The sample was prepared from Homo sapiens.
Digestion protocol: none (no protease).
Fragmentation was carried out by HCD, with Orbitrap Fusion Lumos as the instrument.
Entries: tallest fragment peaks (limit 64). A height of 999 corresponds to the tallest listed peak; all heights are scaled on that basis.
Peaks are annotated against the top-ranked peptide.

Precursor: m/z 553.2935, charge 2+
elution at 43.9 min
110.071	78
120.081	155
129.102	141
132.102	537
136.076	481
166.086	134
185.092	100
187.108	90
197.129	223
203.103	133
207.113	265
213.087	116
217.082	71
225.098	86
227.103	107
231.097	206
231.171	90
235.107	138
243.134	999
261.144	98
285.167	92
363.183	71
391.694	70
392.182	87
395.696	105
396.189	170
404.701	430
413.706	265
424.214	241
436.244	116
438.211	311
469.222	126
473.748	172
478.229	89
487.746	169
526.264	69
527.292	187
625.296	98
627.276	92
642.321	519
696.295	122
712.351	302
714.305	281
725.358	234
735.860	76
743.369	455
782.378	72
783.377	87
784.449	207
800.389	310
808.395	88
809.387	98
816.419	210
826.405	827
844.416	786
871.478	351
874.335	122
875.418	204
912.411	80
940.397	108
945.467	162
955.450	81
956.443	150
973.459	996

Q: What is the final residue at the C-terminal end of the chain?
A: L/I, that is, leucine or isoleucine.

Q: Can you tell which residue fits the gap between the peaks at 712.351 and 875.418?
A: The spacing of 163.067 matches tyrosine (Y), whose residue mass is 163.063.

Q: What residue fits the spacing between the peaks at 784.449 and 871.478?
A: For a gap of 87.029, the match is serine (S), with residue mass 87.032.

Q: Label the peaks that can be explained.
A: 110.07 = immonium H, 132.10 = y1, 136.08 = immonium Y, 207.11 = a2, 231.17 = y2, 235.11 = b2, 436.24 = y7(2+), 438.21 = b7(2+), 487.75 = b8(2+), 712.35 = b6, 784.45 = y6, 871.48 = y7, 875.42 = b7

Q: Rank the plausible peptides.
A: AYSPRHYVI
ID confidence: 0.98

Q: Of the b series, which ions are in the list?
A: b2, b6, b7 and b8.

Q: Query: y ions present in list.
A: y1, y2, y6 and y7.

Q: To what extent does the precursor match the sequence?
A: m/z (calc) = 553.2931; error = +0.7 ppm.

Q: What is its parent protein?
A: UDP-N-acetylglucosamine transferase subunit ALG14 (ALG14, Q96F25), residues 62 to 70.